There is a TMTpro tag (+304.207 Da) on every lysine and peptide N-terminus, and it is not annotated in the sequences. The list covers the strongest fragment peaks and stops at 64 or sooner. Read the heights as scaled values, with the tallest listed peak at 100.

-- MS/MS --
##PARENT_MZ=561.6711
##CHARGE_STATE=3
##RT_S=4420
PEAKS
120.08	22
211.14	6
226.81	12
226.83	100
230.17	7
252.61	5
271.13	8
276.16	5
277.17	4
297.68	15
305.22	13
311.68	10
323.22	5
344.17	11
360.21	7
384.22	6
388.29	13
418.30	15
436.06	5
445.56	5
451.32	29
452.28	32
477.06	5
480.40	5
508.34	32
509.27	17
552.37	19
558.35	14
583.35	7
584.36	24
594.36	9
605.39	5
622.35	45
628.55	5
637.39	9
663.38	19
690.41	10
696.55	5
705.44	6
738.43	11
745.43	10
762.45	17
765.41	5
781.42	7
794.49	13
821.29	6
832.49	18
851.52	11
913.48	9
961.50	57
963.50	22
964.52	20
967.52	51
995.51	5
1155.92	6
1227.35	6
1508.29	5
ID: M[Oxidation]GLPILTEGK
Estimated confidence: likely
Also possible: M[Oxidation]GLPLLTEGK - unlikely
The I/L forms fit the peaks equally well.
Neutral mass: 1681.991 Da
Peak identities (first sequence):
b3: 622.35
y2: 508.34
y1: 451.32
b5: 832.49
b2: 509.27
b3-CH4SO: 558.35
cleaved tag: 305.22
y4: 738.43
y5: 851.52
a3: 594.36
y3: 637.39

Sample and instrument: Digestion enzyme: trypsin. These spectra were measured on Orbitrap Fusion Lumos.